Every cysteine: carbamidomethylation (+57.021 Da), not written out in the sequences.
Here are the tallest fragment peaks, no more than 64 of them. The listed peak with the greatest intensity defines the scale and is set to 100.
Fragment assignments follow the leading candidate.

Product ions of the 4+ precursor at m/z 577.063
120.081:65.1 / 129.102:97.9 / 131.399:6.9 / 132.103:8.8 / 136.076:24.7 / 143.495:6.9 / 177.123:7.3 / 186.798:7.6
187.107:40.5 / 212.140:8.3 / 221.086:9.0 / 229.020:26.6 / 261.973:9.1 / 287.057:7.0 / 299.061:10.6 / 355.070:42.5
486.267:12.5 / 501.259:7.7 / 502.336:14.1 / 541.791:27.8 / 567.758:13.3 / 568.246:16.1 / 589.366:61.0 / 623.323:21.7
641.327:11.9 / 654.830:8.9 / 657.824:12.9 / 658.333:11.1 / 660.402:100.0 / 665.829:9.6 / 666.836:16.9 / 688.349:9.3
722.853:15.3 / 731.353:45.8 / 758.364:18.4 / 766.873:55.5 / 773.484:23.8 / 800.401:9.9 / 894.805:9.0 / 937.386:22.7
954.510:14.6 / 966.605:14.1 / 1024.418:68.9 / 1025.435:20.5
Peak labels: [(132.103, "y1+"), (136.076, "immonium Y"), (502.336, "y4+"), (541.791, "b9++"), (589.366, "y5+"), (623.323, "b10++"), (657.824, "b11-H2O++"), (658.333, "b11-NH3++"), (660.402, "y6+"), (666.836, "b11++"), (722.853, "b12-NH3++"), (731.353, "b12++"), (758.364, "b13-NH3++"), (766.873, "b13++"), (773.484, "y7+"), (954.510, "b8+")]
Putative IDs:
1. KNLNREAQQYSEALASTRIL (0.99)
Molecular formula: C98H165N31O33
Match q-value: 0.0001
From protein: Golgi-associated plant pathogenesis-related protein 1 (GLIPR2, Q9H4G4)
Protein positions: 33-52
Measured neutral mass: 2304.223 Da
Residues whose order the peaks leave open: K1-Q8, T17-I19

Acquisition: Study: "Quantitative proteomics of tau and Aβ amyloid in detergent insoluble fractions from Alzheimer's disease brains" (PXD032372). This one is from Homo sapiens. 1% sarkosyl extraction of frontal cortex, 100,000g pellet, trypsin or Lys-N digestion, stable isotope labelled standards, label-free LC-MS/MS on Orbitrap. Conditions of this sample: material: frontal cortex; clinical group: Alzheimer's disease. The protease used was Lys-N. The spectra come from Orbitrap Eclipse, and fragmentation was by HCD.